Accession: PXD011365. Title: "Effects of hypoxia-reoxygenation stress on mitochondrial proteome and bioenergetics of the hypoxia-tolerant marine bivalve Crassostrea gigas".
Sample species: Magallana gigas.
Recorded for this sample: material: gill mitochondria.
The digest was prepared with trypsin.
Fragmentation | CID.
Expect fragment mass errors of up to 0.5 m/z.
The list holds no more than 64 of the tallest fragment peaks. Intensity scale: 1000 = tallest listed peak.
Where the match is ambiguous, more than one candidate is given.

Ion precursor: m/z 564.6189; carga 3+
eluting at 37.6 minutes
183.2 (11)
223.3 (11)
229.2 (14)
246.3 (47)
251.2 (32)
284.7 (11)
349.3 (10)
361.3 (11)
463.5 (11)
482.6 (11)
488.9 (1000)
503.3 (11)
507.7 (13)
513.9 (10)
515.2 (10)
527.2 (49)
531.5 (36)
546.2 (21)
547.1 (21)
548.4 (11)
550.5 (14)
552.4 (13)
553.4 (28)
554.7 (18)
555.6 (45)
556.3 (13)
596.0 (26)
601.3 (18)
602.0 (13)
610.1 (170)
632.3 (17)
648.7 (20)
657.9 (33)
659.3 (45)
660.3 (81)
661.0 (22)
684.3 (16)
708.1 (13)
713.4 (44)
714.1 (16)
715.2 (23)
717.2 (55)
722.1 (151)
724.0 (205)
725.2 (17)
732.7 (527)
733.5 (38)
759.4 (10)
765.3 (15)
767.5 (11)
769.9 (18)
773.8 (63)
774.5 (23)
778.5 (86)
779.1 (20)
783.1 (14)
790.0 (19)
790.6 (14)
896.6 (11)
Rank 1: LDPAKRDEFMNEVK - 99%
Mods: none | Theoretical neutral mass: 1690.8349 Da | Error: +0.0 ppm | Matched intensity: 58% | Bond coverage: 4 of 13 | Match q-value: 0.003 | Organism: Magallana gigas | Observed mass: 1690.835 Da
Marked peaks: 246.3 [y2], 648.7 [y10^2], 732.7 [y12^2], 488.9 [y12^3], 659.3 [b11^2], 724.0 [b12^2], 778.5 [b7-H2O]